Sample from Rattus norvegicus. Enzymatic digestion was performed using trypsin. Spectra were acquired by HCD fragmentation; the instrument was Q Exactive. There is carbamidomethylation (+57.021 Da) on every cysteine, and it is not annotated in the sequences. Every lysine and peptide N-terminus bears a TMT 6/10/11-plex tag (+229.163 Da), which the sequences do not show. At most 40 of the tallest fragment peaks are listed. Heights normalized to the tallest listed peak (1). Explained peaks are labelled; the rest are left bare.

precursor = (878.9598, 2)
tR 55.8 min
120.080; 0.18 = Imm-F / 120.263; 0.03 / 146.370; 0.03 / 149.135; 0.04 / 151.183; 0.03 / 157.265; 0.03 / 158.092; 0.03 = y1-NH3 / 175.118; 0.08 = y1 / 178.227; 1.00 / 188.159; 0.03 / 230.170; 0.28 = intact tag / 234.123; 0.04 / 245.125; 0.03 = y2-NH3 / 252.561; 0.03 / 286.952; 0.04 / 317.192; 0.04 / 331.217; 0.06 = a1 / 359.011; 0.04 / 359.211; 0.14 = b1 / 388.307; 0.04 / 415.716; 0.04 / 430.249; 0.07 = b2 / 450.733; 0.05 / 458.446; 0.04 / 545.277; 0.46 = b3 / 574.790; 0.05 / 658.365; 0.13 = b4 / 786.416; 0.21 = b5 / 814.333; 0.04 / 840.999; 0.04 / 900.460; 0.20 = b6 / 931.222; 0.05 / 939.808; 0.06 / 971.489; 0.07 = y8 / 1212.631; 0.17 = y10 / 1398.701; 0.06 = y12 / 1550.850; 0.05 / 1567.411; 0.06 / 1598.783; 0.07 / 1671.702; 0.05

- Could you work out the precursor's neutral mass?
  1755.905 Da, the result of (m/z minus 1.00728) times 2.

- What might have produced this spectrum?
  EADIQNFTSFISR (99%)

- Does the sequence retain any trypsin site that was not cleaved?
  The peptide contains none.

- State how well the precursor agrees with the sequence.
  Theoretical m/z 878.9570; mass error +3.2 ppm.

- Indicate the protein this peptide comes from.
  Enoyl-CoA delta isomerase 1, mitochondrial (Eci1, P23965), residues 258 to 270.

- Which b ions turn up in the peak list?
  b1, b2, b3, b4, b5 and b6.